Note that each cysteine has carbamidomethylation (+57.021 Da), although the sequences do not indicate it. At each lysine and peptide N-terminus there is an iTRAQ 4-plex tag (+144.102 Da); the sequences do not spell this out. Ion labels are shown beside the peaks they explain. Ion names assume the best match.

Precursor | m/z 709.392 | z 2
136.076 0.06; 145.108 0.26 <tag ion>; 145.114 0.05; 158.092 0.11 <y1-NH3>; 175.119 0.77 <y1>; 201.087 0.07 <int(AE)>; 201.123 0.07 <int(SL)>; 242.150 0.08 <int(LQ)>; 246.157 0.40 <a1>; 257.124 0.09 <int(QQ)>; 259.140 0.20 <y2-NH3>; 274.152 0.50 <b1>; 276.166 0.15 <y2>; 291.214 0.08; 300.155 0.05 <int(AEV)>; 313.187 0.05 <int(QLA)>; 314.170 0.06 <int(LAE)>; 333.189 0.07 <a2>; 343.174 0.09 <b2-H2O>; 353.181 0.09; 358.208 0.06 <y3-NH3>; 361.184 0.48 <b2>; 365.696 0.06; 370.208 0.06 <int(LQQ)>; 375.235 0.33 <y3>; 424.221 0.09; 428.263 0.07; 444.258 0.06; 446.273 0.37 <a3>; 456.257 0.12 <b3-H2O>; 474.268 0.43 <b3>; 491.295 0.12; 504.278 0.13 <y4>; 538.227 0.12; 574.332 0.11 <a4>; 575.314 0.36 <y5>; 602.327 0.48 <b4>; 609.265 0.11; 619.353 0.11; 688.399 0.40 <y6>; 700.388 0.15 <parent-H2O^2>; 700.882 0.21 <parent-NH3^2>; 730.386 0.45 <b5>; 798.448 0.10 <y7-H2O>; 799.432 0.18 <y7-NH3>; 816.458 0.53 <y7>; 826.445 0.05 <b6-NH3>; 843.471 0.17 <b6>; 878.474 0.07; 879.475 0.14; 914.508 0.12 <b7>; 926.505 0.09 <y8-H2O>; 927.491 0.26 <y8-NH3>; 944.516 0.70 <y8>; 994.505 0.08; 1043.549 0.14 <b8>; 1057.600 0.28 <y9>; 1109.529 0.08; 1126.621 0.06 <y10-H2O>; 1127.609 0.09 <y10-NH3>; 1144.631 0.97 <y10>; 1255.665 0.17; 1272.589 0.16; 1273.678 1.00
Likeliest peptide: ESLQQLAEVTR
Confidence: 0.99
Mods: only the fixed ones
Theoretical neutral mass: 1416.7694 Da
Bond coverage: 10 of 10
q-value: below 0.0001
Organism: Mus musculus
Stretches of unproven order: none

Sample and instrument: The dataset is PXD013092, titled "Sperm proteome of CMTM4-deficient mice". The sample material stems from Mus musculus. Experimental condition: material: sperm; itraq mix: Cmtm4 knockout and wild type. Proteolysis was carried out with trypsin. The instrument used was Q Exactive.